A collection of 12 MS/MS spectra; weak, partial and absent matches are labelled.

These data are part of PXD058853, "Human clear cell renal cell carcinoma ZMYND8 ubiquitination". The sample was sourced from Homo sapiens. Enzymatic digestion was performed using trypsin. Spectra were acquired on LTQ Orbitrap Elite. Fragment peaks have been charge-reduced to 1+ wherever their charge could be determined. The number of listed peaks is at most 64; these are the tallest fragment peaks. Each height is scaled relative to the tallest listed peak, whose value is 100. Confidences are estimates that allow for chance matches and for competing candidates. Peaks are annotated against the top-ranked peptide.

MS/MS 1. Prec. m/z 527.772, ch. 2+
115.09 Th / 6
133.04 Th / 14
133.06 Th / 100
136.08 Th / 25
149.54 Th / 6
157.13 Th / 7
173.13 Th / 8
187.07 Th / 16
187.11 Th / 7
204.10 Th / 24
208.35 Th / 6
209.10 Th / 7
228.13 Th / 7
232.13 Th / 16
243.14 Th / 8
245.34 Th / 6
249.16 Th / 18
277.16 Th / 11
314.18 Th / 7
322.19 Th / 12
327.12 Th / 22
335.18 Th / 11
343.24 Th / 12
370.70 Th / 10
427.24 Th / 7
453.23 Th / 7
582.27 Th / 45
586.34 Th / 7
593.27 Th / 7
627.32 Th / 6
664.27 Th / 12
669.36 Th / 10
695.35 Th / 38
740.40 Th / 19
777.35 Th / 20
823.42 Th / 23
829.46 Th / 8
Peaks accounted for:
  133.06 y1
  232.13 y2
  209.10 b2
  322.19 b3
  453.23 b4
  582.27 b5
  695.35 b6
  823.42 b7
  228.13 QV internal
  243.14 EI internal
Candidate: AHLMEIQVN (0.99)

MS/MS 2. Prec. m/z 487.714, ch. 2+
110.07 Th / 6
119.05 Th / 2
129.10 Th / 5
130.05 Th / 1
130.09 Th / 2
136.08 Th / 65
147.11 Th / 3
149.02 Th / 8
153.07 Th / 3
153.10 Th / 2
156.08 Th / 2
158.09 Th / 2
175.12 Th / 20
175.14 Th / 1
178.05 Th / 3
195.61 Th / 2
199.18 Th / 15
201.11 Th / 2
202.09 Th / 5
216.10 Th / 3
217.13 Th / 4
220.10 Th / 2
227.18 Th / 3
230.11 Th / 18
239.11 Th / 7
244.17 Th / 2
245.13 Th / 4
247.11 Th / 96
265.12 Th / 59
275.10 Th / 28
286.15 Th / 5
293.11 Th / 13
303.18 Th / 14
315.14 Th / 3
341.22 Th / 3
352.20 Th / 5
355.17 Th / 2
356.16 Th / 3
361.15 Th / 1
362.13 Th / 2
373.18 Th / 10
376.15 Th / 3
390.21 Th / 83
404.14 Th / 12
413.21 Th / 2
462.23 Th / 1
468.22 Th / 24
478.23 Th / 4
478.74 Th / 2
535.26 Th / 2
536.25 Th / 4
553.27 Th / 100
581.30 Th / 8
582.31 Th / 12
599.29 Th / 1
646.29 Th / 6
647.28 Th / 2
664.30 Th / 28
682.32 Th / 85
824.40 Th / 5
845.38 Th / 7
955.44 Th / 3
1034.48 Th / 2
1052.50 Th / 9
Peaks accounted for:
  175.12 y1
  303.18 y2
  390.21 y3
  553.27 y4
  682.32 y5
  845.38 y6
  293.11 b2
  158.09 y1-17
  286.15 y2-17
  373.18 y3-17
  535.26 y4-18
  536.25 y4-17
  664.30 y5-18
  275.10 b2-18
  404.14 b3-18
  265.12 a2
  216.10 SQ internal
  136.08 immonium Y
Candidate: EYEYSQR (0.99)

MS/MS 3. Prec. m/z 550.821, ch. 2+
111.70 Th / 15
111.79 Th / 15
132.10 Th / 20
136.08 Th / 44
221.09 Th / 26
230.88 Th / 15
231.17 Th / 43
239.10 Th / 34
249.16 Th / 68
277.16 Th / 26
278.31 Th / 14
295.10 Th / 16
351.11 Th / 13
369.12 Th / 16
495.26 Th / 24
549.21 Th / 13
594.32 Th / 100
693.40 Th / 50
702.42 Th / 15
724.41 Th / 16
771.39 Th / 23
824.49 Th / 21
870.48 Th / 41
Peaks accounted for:
  132.10 y1
  231.17 y2
  824.49 y8
  277.16 b2
  771.39 b7
  870.48 b8
  249.16 a2
  495.26 PPATQ internal
  594.32 PPATQV internal
  136.08 immonium Y
Candidate: YLPPATQVVL (0.80)

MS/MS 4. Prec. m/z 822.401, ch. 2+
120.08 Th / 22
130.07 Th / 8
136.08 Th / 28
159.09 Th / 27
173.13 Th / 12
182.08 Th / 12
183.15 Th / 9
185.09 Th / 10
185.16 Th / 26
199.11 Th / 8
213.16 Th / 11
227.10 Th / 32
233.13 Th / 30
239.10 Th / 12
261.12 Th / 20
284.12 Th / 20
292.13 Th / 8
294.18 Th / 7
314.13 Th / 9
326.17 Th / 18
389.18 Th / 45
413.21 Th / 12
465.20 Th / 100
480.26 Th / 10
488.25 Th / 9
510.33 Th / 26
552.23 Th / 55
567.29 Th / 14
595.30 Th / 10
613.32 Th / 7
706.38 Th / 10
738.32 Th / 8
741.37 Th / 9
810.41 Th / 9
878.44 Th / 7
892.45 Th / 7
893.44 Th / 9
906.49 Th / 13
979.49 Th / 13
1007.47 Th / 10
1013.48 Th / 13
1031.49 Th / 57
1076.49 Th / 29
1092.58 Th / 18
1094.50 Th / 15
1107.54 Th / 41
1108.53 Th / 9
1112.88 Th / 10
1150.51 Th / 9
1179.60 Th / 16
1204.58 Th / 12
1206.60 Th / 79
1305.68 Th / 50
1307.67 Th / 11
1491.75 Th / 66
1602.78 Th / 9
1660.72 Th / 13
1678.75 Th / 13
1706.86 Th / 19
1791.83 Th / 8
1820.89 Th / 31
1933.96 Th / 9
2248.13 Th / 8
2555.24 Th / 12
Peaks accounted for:
  182.08 y1
  239.10 y2
  465.20 y4
  552.23 y5
  738.32 y6
  1031.49 y9
  613.32 b6
  906.49 b9
  1092.58 b10
  1179.60 b11
  1013.48 y9-18
  595.30 b6-18
  173.13 a2
  284.12 PEG internal
  294.18 PPV internal
  314.13 SPE internal
  326.17 PID internal
  413.21 PIDS internal
  480.26 PPVW internal
  567.29 PPVWS internal
  136.08 immonium Y
  159.09 immonium W
Candidate: VTPIDSPPVWSPEGY (0.90)

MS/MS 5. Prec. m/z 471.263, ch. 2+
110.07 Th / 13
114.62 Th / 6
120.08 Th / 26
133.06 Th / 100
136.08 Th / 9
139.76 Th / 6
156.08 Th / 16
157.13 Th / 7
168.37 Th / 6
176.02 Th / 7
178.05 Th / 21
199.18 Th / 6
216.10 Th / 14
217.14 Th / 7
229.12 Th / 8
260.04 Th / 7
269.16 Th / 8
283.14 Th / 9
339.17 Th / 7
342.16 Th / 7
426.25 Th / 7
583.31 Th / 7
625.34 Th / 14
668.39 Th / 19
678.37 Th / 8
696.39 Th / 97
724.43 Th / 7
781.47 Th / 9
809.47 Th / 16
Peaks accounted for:
  133.06 y1
  342.16 b3
  625.34 b6
  696.39 b7
  809.47 b8
  229.12 y2-17
  678.37 b7-18
  668.39 a7
  110.07 immonium H
  120.08 immonium F
Candidate: FGHLGLAIN (0.98)

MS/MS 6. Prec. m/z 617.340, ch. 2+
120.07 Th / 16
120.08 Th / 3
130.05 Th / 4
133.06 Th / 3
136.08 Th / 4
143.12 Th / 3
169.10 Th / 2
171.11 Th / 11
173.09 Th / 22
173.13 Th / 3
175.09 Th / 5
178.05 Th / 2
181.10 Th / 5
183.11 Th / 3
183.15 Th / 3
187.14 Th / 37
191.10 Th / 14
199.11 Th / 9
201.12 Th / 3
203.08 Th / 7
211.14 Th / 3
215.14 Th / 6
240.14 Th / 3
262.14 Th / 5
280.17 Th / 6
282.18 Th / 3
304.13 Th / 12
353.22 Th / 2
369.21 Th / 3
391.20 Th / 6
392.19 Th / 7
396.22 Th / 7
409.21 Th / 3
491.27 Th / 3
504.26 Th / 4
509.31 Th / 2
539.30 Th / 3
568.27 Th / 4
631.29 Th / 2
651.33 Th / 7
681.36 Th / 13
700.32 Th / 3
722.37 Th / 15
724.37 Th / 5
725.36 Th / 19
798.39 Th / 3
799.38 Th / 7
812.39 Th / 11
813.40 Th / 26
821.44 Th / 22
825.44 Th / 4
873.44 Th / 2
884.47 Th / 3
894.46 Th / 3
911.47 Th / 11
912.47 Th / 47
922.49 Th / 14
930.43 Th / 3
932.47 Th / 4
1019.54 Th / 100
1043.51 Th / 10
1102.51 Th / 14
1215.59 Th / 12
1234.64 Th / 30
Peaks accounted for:
  262.14 y2
  504.26 y4
  651.33 y5
  722.37 y6
  821.44 y7
  922.49 y8
  1019.54 y9
  215.14 b2
  187.14 a2
  369.21 PTVA internal
  120.08 immonium F
Candidate: TLPTVAFLEDK (0.99)

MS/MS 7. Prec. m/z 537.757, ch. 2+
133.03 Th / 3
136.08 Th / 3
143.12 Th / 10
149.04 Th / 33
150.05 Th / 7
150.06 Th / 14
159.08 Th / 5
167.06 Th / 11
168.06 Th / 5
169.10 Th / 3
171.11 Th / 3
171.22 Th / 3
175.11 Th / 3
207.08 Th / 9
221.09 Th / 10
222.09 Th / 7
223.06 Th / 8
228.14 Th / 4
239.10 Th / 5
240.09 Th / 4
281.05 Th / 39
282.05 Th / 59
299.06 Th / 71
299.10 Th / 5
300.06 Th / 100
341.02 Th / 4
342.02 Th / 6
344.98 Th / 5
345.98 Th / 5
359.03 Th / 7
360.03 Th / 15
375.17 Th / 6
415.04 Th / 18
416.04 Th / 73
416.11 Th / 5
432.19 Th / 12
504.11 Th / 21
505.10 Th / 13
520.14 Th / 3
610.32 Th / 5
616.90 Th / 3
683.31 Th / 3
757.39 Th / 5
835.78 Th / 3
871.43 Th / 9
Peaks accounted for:
  150.06 y1
  207.08 y2
  375.17 y4
  432.19 y5
  171.11 b2
  228.14 b3
  683.31 b8-17
  143.12 a2
Candidate: GIGMGNIGPAGM (0.90)

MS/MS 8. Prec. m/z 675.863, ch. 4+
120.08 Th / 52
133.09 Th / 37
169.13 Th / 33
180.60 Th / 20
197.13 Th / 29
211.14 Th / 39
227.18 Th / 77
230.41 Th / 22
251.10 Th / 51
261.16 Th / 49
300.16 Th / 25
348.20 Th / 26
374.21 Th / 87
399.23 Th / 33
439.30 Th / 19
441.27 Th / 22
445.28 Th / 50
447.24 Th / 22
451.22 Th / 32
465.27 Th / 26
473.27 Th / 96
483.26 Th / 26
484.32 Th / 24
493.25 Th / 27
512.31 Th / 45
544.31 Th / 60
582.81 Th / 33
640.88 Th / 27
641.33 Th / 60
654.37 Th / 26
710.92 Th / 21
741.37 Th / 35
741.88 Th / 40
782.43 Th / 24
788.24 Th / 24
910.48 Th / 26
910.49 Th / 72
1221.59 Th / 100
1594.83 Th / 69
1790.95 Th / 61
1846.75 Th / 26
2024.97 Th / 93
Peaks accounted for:
  641.33 y7
  1221.59 y13
  741.37 y15^2
  1594.83 y16
  1790.95 y18
  654.37 b6
  782.43 b7
  910.49 b8
  447.24 b8-17^2
  120.08 immonium F
  741.88 y15^2 13C
Candidate: GRPPVFQQPVIFLGADVTHPPAGDGK (0.90)

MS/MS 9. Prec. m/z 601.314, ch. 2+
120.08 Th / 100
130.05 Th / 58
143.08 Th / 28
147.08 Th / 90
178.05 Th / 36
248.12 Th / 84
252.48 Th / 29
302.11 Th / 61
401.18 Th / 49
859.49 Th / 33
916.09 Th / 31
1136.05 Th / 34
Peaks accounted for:
  147.08 y1
  248.12 y2
  302.11 b2
  401.18 b3
  130.05 y1-17
Candidate: WDVLIQQATQ (0.90)

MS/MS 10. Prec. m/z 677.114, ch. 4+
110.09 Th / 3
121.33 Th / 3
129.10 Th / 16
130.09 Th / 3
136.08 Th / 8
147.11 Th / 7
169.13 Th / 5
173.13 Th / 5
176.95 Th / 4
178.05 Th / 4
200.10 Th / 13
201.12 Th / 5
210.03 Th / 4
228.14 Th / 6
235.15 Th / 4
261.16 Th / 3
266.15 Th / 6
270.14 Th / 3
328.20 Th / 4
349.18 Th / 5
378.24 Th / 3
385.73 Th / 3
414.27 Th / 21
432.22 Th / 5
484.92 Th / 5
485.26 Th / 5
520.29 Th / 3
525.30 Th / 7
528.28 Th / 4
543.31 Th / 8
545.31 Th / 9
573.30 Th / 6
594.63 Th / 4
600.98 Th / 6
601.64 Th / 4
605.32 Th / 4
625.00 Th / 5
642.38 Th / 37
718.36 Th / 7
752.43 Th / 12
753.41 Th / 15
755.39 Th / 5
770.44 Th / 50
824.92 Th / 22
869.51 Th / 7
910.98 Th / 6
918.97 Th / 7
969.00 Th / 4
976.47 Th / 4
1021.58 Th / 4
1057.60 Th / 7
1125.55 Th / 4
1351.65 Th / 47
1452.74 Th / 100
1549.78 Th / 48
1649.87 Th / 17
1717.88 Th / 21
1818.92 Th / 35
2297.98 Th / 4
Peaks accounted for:
  147.11 y1
  414.27 y4
  543.31 y5
  642.38 y6
  770.44 y7
  385.73 y7^2
  869.51 y8
  1057.60 y10
  200.10 b2
  328.20 b3
  1452.74 b13
  484.92 b13^3
  1549.78 b14
  824.92 b15^2
  918.97 b17^2
  129.10 y1-18
  130.09 y1-17
  525.30 y5-18
  752.43 y7-18
  753.41 y7-17
  520.29 y10-18^2
  718.36 b13-17^2
  1717.88 b16-18
  1818.92 b17-18
  173.13 TV-28 internal
  201.12 TV internal
  228.14 VQ internal
Candidate: AQKPSQDTEKPLEPVSTVQVEPAVK (0.90)

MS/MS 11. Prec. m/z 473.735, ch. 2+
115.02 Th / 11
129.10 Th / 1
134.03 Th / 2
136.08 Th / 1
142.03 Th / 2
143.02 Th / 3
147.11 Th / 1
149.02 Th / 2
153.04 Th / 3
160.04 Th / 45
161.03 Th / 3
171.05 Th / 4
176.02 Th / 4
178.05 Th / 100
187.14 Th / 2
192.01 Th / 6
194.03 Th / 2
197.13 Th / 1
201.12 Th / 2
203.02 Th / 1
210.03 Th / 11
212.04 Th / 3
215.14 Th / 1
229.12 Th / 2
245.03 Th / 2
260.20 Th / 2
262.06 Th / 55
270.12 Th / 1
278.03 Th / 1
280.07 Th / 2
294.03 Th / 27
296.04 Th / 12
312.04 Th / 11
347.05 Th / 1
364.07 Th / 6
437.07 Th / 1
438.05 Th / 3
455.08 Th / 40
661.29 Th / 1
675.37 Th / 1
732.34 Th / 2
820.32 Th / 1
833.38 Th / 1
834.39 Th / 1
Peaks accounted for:
  270.12 y2
  661.29 y5
  732.34 y6
  833.38 y7
  215.14 b2
  197.13 b2-18
  187.14 a2
  136.08 immonium Y
Candidate: LTALDYHN (0.65)

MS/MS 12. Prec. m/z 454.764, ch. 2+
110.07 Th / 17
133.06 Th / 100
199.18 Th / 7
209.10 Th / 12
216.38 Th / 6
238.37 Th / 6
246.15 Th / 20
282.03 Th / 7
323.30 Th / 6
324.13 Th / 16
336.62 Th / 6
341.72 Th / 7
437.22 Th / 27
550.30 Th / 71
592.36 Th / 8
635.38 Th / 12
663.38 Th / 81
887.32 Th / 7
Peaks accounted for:
  246.15 y2
  592.36 b5
  663.38 b6
  199.18 a2
  635.38 a6
  437.22 HDLA internal
  110.07 immonium H
Candidate: IIHDLAQV (0.25)